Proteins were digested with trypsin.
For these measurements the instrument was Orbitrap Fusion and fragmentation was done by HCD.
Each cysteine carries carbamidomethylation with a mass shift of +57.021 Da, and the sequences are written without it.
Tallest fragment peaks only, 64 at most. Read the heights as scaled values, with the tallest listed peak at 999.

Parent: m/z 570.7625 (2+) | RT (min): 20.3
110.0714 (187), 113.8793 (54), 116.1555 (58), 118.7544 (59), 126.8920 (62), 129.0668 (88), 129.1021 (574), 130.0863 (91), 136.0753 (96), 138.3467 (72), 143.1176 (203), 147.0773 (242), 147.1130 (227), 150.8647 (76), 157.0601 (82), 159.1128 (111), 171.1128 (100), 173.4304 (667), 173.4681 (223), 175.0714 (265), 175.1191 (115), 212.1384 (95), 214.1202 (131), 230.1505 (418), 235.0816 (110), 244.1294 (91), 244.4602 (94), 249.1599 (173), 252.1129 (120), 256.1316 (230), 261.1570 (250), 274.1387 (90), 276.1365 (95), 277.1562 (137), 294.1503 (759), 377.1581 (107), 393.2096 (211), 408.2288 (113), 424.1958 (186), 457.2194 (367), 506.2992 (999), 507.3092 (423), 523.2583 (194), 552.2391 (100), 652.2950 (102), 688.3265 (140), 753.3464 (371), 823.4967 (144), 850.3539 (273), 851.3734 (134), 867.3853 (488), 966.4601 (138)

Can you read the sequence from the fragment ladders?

With m/z 570.7625 and charge 2+, the precursor has a neutral mass of 1139.510 Da.

y ions: C-terminus first, starting mass water plus a proton (19.018):
y1 147.1130: +128.0952 = K
y2 261.1570: +114.0440 = N
y3 408.2288: +147.0718 = F
y4 523.2583: +115.0295 = D
y5 652.2950: +129.0367 = E
y6 753.3464: +101.0514 = T
y7 867.3853: +114.0389 = N
y8 966.4601: +99.0748 = V
From the last y ion to the whole peptide (MH+): 174.06 = a gap consistent with S + S

b ladder from the N-terminus, baseline proton = 1.007:
b2 175.0714: +174.0641 = a gap consistent with S + S
b3 274.1387: +99.0673 = V

So far the sequence reads <174.0641>VNTEDFNK, with masses in place of the unread parts.

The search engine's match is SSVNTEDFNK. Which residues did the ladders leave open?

SS weighs 174.064, for the gap of 174.0641.
Peptide mass: 1139.509 Da (calculated).

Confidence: high
Peak labels: {"129.1021": "y1-18", "130.0863": "y1-17", "147.0773": "a2", "147.1130": "y1", "157.0601": "b2-18", "175.0714": "b2", "244.1294": "y2-17", "256.1316": "b3-18", "261.1570": "y2", "274.1387": "b3", "408.2288": "y3", "523.2583": "y4", "652.2950": "y5", "753.3464": "y6", "850.3539": "y7-17", "867.3853": "y7", "966.4601": "y8"}